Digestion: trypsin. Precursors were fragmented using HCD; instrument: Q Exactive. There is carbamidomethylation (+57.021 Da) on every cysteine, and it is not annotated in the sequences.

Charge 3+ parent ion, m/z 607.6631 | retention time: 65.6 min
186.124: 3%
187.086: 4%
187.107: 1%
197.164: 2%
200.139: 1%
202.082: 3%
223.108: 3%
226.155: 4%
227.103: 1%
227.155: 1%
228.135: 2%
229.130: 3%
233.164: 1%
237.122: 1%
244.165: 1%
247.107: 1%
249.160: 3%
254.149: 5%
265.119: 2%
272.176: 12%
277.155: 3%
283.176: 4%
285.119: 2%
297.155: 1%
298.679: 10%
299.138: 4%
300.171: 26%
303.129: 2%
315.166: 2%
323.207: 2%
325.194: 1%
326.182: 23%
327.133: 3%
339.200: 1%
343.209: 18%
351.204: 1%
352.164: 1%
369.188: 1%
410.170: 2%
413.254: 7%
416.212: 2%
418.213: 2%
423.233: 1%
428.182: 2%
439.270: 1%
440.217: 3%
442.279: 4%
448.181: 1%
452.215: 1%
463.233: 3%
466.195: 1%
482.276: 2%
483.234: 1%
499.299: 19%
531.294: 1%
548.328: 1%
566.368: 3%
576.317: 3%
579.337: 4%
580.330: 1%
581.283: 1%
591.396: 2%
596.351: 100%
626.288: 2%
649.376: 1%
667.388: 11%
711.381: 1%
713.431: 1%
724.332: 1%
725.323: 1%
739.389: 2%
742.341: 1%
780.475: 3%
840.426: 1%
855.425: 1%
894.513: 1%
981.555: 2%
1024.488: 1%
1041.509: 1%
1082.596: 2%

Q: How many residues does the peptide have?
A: 16 residues in total.

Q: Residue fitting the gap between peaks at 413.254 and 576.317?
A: A residue mass of 163.063, that of tyrosine (Y), matches the observed gap of 163.063.

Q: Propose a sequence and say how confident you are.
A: LWIYYTSNLAPGVPAR, 99%

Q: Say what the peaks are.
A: 343.209 (y3 +PAR), 442.279 (y4 +V), 499.299 (y5 +G), 596.351 (y6 +P), 298.679 (y6++), 667.388 (y7 +A), 780.475 (y8 +L), 894.513 (y9 +N), 981.555 (y10 +S), 1082.596 (y11 +T), 300.171 (b2 +LW), 413.254 (b3 +I), 576.317 (b4 +Y), 739.389 (b5 +Y), 840.426 (b6 +T), 1041.509 (b8 +SN), 229.130 (y2-NH3), 326.182 (y3-NH3), 482.276 (y5-NH3), 1024.488 (b8-NH3), 272.176 (a2), 711.381 (a5), 200.139 (int(NL-CO)), 202.082 (int(SN)), 228.135 (int(NL)), 237.122 (int(YT-CO)), 247.107 (int(YT-H2O)), 249.160 (int(IY-CO)), 254.149 (int(PGV)), 265.119 (int(YT)), 277.155 (int(IY)), 285.119 (int(TSN-H2O)), 297.155 (int(SNL-H2O)), 299.138 (int(YY-CO)), 303.129 (int(TSN)), 315.166 (int(SNL)), 327.133 (int(YY)), 351.204 (int(PGVP)), 410.170 (int(YYT-H2O)), 416.212 (int(TSNL)), 428.182 (int(YYT)), 440.217 (int(IYY)), 463.233 (int(WIY)), 466.195 (int(YTSN))